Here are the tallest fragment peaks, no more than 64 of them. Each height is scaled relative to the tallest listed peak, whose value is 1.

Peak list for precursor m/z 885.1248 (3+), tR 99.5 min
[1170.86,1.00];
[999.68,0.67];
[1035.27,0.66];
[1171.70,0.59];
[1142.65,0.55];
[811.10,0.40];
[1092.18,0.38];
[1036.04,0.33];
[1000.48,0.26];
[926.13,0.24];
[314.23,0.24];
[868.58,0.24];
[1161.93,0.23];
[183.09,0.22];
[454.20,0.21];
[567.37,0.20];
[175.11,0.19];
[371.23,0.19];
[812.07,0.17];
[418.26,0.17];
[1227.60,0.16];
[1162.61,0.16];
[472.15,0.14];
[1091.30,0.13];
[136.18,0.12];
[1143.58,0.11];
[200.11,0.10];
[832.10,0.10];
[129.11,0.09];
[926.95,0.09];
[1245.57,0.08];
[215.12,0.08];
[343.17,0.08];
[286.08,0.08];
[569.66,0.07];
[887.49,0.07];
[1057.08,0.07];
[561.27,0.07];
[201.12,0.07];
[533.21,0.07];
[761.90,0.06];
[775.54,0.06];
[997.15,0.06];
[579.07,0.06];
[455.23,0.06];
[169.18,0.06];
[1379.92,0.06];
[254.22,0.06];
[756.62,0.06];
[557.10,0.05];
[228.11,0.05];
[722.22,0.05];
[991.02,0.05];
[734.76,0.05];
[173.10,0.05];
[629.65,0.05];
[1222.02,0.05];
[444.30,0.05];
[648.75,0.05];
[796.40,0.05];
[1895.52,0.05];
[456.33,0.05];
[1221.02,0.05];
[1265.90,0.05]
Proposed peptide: [Acetyl]-SALGTLAFDDYGRPFIIIKDQDR [confident, 99%]
Modified residues: acetylation on the N-terminus
Monoisotopic mass: 2652.3548 Da
Precursor mass error: -0.8 ppm
Explained intensity: 58%
Bonds covered: 13 of 22
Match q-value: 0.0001
From protein: T-complex protein 1 subunit epsilon (cct5.S, Q7ZTM0)
Species: Xenopus laevis
Residues the ladder does not order: S1-L3, Y11-I16, Q21-D22
Ions assigned:
Imm-Y 136.18
a2 173.10
y1 175.11
b2-H2O 183.09
a3 286.08
b3 314.23
a4 343.17
b4 371.23
y3 418.26
b5-H2O 454.20
b5-H2O isotope 455.23
b5 472.15
y4 533.21
b6-H2O 567.37
y19³⁺ 761.90
a8 775.54
y13²⁺ 811.10
y14²⁺ 868.58
y7 887.49
y15²⁺ 926.13
b18²⁺ 997.15
y16²⁺ 999.68
y17²⁺ 1035.27
y18²⁺ 1091.30
y20-H2O²⁺ or y20-NH3²⁺ 1161.93
y20²⁺ 1170.86
y21²⁺ or y10-NH3 1227.60

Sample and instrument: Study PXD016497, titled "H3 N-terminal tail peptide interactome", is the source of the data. The sample derives from Xenopus laevis. Sample conditions: material: egg extract; extract: biotinylated H3.3 N-terminal tail peptide pull-down, streptavidin beads. Proteins were cut into peptides with trypsin. Spectra were acquired by HCD fragmentation; the instrument was Orbitrap Fusion. The fragment scans are low resolution (about ±0.5 m/z).